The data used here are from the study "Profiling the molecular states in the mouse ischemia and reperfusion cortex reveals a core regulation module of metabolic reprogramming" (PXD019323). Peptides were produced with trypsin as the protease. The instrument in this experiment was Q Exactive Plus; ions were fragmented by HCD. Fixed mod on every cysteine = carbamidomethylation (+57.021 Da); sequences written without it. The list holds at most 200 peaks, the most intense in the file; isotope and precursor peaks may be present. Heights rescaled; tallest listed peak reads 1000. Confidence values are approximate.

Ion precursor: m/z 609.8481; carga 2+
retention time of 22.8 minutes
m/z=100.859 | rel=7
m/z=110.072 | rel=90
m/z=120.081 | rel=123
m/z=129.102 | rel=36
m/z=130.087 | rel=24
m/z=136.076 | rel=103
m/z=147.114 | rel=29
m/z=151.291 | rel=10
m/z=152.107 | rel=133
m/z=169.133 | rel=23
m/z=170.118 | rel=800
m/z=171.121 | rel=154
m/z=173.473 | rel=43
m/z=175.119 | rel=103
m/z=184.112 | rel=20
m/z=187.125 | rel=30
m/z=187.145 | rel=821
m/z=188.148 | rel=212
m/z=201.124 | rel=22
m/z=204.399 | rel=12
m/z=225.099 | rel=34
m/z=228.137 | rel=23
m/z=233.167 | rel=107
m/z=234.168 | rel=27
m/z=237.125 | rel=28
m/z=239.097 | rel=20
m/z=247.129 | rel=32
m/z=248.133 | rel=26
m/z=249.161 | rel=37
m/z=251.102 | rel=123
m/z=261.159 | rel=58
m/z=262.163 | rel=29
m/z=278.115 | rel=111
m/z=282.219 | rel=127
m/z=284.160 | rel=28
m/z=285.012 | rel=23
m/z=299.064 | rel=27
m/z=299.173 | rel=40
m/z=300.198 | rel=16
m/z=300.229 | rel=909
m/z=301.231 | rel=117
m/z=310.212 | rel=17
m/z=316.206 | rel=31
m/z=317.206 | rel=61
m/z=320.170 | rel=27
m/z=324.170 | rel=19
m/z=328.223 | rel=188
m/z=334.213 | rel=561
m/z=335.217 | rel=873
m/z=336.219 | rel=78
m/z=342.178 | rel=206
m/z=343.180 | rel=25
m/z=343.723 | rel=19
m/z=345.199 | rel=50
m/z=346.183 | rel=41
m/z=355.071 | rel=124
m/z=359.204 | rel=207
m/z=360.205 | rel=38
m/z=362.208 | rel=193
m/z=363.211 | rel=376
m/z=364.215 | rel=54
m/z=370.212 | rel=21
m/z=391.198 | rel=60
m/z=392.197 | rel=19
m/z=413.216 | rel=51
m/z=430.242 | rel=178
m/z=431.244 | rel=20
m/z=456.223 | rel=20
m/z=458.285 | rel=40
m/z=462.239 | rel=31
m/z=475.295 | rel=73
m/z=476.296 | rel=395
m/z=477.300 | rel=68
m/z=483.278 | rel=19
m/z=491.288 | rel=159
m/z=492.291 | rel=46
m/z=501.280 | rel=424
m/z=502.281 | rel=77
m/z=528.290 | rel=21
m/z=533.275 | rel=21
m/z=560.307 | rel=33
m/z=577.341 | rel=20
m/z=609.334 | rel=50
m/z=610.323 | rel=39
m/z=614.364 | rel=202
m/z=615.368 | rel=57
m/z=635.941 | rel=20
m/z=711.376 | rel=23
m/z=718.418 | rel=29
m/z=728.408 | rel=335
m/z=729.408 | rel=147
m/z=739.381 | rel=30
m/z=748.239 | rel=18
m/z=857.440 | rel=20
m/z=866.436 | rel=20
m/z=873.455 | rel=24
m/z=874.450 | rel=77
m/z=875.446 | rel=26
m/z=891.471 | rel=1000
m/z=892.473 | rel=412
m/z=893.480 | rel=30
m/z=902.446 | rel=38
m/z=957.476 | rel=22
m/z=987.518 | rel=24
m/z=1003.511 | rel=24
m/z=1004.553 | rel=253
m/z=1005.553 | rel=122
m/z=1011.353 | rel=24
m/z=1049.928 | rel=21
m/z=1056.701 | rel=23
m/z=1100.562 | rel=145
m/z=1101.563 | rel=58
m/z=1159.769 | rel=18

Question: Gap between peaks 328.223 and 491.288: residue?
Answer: Gap of 163.065 observed, consistent with residue mass 163.063 for tyrosine (Y).

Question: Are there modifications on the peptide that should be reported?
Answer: Yes, this peptide carries hydroxyisobutyrylation on K1.

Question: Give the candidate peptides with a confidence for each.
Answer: K(hib)LYNIAAPSR [0.90]

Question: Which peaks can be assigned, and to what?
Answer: [(136.076, "Y immonium"), (175.119, "y1+"), (187.145, "a1+"), (188.148, "a1+ isotope"), (228.137, "internal NI"), (278.115, "internal YN"), (299.173, "y6-NH3++"), (300.229, "a2+"), (301.231, "a2+ isotope"), (310.212, "b2-H2O+"), (328.223, "b2+"), (342.178, "y3-NH3+"), (343.180, "y3-NH3+ isotope"), (359.204, "y3+"), (360.205, "y3+ isotope"), (370.212, "internal NIAA"), (391.198, "internal LYN"), (413.216, "y4-NH3+"), (430.242, "y4+"), (431.244, "y4+ isotope"), (462.239, "internal YNIA"), (491.288, "b3+"), (492.291, "b3+ isotope"), (501.280, "y5+"), (502.281, "y5+ isotope"), (614.364, "y6+"), (615.368, "y6+ isotope"), (711.376, "y7-NH3+"), (718.418, "b5+"), (728.408, "y7+"), (729.408, "y7+ isotope"), (873.455, "y8-H2O+"), (874.450, "y8-NH3+"), (875.446, "y8-NH3+ isotope"), (891.471, "y8+"), (892.473, "y8+ isotope"), (893.480, "y8+ 2nd isotope"), (1004.553, "y9+"), (1005.553, "y9+ isotope")]

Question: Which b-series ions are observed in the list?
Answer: b2, b3 and b5.

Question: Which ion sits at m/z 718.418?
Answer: Identity of m/z 718.418: b5+ - the first 5 residues (KLYNI), charge 1+.

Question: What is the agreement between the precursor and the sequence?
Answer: We calculate m/z 609.8457, so the error is +4.0 ppm.

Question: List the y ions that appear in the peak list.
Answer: y1, y3, y4, y5, y6, y7, y8 and y9.